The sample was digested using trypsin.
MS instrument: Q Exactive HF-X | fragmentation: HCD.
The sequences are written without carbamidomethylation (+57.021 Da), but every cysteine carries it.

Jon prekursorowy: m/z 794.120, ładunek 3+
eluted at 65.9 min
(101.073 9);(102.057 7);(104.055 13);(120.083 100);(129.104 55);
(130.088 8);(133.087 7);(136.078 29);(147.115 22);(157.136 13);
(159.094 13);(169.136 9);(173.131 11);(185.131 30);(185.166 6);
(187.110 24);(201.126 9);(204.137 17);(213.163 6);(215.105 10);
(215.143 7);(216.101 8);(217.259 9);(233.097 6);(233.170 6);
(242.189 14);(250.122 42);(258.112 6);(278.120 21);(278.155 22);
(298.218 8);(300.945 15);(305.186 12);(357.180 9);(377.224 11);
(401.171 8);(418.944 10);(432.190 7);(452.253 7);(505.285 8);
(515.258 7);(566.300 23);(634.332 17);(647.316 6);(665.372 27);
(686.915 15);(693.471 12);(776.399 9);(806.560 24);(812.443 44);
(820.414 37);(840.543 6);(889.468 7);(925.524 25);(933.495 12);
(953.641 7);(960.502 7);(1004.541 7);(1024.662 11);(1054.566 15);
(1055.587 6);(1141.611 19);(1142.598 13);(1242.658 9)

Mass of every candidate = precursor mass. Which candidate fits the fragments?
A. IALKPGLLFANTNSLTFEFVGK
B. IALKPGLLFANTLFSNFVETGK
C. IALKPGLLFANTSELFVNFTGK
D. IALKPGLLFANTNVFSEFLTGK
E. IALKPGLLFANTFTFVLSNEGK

C - IALKPGLLFANTSELFVNFTGK. Matches (b and y ions) = 9 for A, 10 for B, 16 for C, 10 for D and 9 for E.

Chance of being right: 90%
Marked peaks: {"102.057": "immonium E", "120.083": "immonium F", "129.104": "y1-H2O", "130.088": "y1-NH3", "147.115": "y1", "157.136": "a2", "185.131": "b2", "187.110": "y2-NH3", "204.137": "y2", "216.101": "internal-NT", "242.189": "internal-LK", "298.218": "b3", "305.186": "y3", "452.253": "y4", "566.300": "y5", "665.372": "y6", "693.471": "b7", "806.560": "b8", "812.443": "y7", "925.524": "y8", "953.641": "b9", "1024.662": "b10", "1054.566": "y9", "1141.611": "y10", "1242.658": "y11"}